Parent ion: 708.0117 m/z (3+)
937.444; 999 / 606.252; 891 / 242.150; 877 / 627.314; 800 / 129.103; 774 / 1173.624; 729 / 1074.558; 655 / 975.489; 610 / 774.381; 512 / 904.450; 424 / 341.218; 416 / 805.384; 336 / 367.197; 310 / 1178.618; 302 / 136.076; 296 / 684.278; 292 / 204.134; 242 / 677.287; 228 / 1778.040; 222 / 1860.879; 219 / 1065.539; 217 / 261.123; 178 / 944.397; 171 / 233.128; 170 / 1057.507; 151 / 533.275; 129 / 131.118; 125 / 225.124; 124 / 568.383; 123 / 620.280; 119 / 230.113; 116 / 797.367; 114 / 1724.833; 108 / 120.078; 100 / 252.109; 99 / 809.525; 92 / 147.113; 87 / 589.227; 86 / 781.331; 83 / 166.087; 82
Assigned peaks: 147.113 = y1 +K, 204.134 = y2 +G, 367.197 = y3 +Y, 627.314 = y5 +PY, 774.381 = y6 +F, 937.444 = y7 +Y, 1065.539 = y8 +K, 533.275 = y8^2, 1178.618 = y9 +L, 1724.833 = y14, 261.123 = b2 +YP, 944.397 = b8, 129.103 = y1-H2O, 233.128 = a2, 136.076 = Y immonium
Call: YPHNGM[Oxidation]IDLKYFPYYGK
ID confidence: 99%
Molecular formula: C102H140N22O26S
Calculated monoisotopic mass: 2121.0030 Da
Explained intensity: 42%
Backbone bonds with an ion: 10 of 16
Protein match: Sodium/potassium-transporting ATPase subunit beta-3 (ATP1B3, P54709)
Protein's organism: Homo sapiens
Neutral mass: 2121.013 Da
Residues the ladder does not order: Y1-P2, N4-D8, P13-Y14

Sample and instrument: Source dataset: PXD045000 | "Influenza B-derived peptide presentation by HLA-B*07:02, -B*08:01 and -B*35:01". Sampled organism(s): Homo sapiens. The sample: strain: C1R.B*35:01; material: B-lymphoblastoid cells; genotype: transfected with HLA-B*35:01; treatment: uninfected; extract: HLA class I peptides immunopurified with W6/32 antibody; fraction: pool 9. Keep in mind that nobody digested this sample with a protease before measuring it. Instrument for these spectra: Q Exactive.